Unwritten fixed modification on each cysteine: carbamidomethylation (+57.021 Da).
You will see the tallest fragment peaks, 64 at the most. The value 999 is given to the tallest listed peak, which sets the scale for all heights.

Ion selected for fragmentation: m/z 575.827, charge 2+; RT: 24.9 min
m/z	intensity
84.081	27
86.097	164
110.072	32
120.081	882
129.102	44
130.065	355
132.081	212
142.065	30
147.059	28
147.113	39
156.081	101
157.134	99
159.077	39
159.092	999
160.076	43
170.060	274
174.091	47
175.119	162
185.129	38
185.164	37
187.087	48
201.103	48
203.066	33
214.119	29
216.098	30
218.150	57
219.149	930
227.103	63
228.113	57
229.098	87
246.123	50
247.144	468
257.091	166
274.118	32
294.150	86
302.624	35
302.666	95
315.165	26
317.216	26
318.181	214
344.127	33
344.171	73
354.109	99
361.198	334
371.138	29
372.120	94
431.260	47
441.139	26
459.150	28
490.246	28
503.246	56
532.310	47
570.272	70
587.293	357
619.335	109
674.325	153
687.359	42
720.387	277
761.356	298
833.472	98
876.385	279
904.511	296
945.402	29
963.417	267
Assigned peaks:
- 84.081: immonium K-NH3
- 86.097: immonium L/I
- 120.081: immonium F
- 129.102: y1-H2O
- 147.113: y1
- 218.150: y2
- 219.149: a2
- 247.144: b2
- 315.165: int(TNV)
- 317.216: y3
- 318.181: b3
- 431.260: b4
- 532.310: b5
- 619.335: b6
- 720.387: b7
- 833.472: y8
- 904.511: y9
Candidate peptides:
- FVAITSTNVAK (confidence 99%)
Modifications: none
Bonds covered: 9 of 10
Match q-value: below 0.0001
Protein: dihydropyrimidinase (EmuJ_000953400, A0A068YBB3)
Protein's organism: Echinococcus multilocularis
Precursor neutral mass: 1149.639 Da
Residues whose order the peaks leave open: F1-V2
Probable second peptide in the scan: WSDSSPEWR/2 at m/z 575.25, with y1 175.119, b2 274.118, y2 361.198, y4 587.293, y5 674.325, y6 761.356, y7 876.385, y8 963.417

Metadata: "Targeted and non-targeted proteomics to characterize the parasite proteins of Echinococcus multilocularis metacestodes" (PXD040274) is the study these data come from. organism=Echinococcus multilocularis. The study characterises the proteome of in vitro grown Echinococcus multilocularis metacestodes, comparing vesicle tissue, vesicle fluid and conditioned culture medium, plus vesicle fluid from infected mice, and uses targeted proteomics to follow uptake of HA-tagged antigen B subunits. The sample: material: metacestode vesicle tissue; method: nanoLC C18, Q Exactive, data-dependent label-free. Protein cleavage by trypsin. The technique used to fragment the peptides was HCD.